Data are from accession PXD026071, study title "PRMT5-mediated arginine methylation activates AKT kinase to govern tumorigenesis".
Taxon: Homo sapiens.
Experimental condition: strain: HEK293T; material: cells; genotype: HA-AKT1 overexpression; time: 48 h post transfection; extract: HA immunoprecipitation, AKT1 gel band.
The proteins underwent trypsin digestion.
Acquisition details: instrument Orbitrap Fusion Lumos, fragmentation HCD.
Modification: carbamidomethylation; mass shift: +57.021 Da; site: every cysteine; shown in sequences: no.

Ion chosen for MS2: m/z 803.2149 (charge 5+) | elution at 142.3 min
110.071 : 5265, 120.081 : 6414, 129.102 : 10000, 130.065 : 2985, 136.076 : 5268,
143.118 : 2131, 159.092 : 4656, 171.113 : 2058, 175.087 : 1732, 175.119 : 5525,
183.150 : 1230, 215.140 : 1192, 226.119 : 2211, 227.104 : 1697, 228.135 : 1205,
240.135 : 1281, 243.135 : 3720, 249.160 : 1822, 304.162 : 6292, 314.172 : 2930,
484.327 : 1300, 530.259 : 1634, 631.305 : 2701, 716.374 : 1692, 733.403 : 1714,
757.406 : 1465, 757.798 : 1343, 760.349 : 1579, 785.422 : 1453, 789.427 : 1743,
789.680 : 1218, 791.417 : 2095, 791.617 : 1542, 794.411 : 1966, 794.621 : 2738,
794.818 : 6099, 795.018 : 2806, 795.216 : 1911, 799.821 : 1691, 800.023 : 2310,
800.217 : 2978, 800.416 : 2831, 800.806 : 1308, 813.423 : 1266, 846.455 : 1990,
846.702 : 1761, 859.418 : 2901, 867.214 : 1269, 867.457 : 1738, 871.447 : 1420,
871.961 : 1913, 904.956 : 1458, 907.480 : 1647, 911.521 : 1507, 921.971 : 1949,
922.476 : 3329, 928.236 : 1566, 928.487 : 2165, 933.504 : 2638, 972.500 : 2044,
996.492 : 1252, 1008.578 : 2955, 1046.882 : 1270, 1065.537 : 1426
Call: TERPRPNTFIIRCLQWTTVIERTFHVETPEER (0.90)
PTMs: only the fixed ones
Theoretical neutral mass: 4011.0537 Da
Precursor mass error: -3.9 ppm
Explained intensity: 38%
Backbone bonds with an ion: 10 of 31
Measured neutral mass: 4011.038 Da
Order not shown by the fragments: T1-Q15, V19-H25, P29-E30
What each peak is:
110.071 : 5265 (H immonium), 120.081 : 6414 (F immonium), 129.102 : 10000 (n/a), 130.065 : 2985 (n/a), 136.076 : 5268 (n/a),
143.118 : 2131 (n/a), 159.092 : 4656 (W immonium), 171.113 : 2058 (n/a), 175.087 : 1732 (n/a), 175.119 : 5525 (y1),
183.150 : 1230 (n/a), 215.140 : 1192 (n/a), 226.119 : 2211 (n/a), 227.104 : 1697 (n/a), 228.135 : 1205 (n/a),
240.135 : 1281 (n/a), 243.135 : 3720 (n/a), 249.160 : 1822 (n/a), 304.162 : 6292 (y2), 314.172 : 2930 (n/a),
484.327 : 1300 (n/a), 530.259 : 1634 (y4), 631.305 : 2701 (y5), 716.374 : 1692 (n/a), 733.403 : 1714 (n/a),
757.406 : 1465 (n/a), 757.798 : 1343 (n/a), 760.349 : 1579 (y6), 785.422 : 1453 (n/a), 789.427 : 1743 (n/a),
789.680 : 1218 (n/a), 791.417 : 2095 (n/a), 791.617 : 1542 (n/a), 794.411 : 1966 (n/a), 794.621 : 2738 (n/a),
794.818 : 6099 (n/a), 795.018 : 2806 (n/a), 795.216 : 1911 (n/a), 799.821 : 1691 (prec-NH3(5+)), 800.023 : 2310 (prec-NH3(5+) iso1),
800.217 : 2978 (prec-NH3(5+) iso2), 800.416 : 2831 (prec-NH3(5+) iso3), 800.806 : 1308 (n/a), 813.423 : 1266 (n/a), 846.455 : 1990 (n/a),
846.702 : 1761 (n/a), 859.418 : 2901 (y7), 867.214 : 1269 (n/a), 867.457 : 1738 (n/a), 871.447 : 1420 (y14(2+)),
871.961 : 1913 (n/a), 904.956 : 1458 (n/a), 907.480 : 1647 (n/a), 911.521 : 1507 (n/a), 921.971 : 1949 (y15(2+)),
922.476 : 3329 (y15(2+) iso1), 928.236 : 1566 (n/a), 928.487 : 2165 (n/a), 933.504 : 2638 (b15-NH3(2+)), 972.500 : 2044 (y16(2+)),
996.492 : 1252 (n/a), 1008.578 : 2955 (n/a), 1046.882 : 1270 (n/a), 1065.537 : 1426 (y17(2+))